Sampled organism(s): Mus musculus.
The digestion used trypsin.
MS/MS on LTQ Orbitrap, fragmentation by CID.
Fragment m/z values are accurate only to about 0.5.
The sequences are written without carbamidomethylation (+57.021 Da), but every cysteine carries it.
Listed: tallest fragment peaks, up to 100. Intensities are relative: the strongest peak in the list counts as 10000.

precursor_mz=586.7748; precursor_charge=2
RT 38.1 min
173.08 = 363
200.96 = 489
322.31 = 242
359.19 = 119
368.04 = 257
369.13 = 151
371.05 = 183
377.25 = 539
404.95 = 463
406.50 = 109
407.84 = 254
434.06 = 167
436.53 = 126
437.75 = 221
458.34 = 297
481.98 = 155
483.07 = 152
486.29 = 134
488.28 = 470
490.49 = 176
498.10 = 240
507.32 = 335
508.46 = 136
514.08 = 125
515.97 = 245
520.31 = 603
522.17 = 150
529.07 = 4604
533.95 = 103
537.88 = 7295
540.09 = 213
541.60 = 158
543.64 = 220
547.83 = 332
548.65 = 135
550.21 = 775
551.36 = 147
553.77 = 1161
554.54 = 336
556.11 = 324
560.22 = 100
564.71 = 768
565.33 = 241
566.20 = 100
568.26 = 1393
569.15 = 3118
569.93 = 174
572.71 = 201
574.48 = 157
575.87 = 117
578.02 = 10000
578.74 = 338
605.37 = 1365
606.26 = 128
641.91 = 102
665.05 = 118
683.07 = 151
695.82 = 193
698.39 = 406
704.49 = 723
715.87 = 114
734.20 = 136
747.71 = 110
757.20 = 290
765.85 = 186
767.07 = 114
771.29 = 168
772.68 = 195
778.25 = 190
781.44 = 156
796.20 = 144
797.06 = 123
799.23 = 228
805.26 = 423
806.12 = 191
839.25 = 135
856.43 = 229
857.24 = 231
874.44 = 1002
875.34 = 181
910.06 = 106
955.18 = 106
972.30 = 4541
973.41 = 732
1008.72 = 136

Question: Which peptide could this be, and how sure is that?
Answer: SIS[Phospho]TVDLTEK (confidence 98%)

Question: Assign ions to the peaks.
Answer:
a2 173.08
b2 200.96
b3 368.04
y3 377.25
y8-H3PO4^2 437.75
precursor-H3PO4^2 537.88
b5-H2O 550.21
b5-H2O+i 551.36
b5 568.26
precursor-H2O^2 578.02
y5 605.37
y5+i 606.26
b7-H3PO4 698.39
y6 704.49
y8-H3PO4 874.44
y8-H3PO4+i 875.34
y8 972.30
y8+i 973.41

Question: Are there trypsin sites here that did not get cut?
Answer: None were missed.

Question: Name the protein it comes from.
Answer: BAR/IMD domain-containing adapter protein 2-like 1 (Baiap2l1, Q9DBJ3), residues 419 to 428.

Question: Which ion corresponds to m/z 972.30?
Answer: m/z 972.30 is assigned as y8, that is, the last 8 residues (STVDLTEK), charge 1+.

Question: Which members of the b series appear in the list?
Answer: b2, b3 and b5.